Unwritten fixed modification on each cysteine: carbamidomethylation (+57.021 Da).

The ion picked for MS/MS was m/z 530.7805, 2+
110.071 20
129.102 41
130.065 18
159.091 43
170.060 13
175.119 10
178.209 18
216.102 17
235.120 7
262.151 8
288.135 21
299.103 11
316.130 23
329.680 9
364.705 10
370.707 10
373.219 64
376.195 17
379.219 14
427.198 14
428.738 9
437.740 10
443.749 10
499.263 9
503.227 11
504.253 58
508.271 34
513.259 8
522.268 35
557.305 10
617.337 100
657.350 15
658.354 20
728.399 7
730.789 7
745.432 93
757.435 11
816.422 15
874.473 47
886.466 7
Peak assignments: y1 at 175.119, y2 at 262.151, y3 at 376.195, y4 at 504.253, y5 at 617.337, y6 at 745.432, y6²⁺ at 373.219, y7 at 874.473, y7²⁺ at 437.740, b2 at 316.130, b4 at 557.305, y6-NH3 at 728.399, y6-NH3²⁺ at 364.705, y7-H2O²⁺ at 428.738, b3-NH3 at 427.198, a2 at 288.135, precursor-NH3²⁺ at 522.268, immonium W at 159.091
Proposed peptide: WEKLQNSR [0.99]
Precursor error: +0.3 ppm | Measured neutral mass: 1059.546 Da | Order not fixed by the main ion series: none

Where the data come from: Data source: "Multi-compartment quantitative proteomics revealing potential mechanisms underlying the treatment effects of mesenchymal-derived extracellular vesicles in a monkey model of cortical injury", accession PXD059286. Origin (species): Macaca mulatta. The sample: material: depleted plasma; health: cortical injury of primary motor cortex; time: 14 days after injury (before second infusion). Enzyme: trypsin. Instrument: Orbitrap Fusion Lumos (fragmentation by HCD).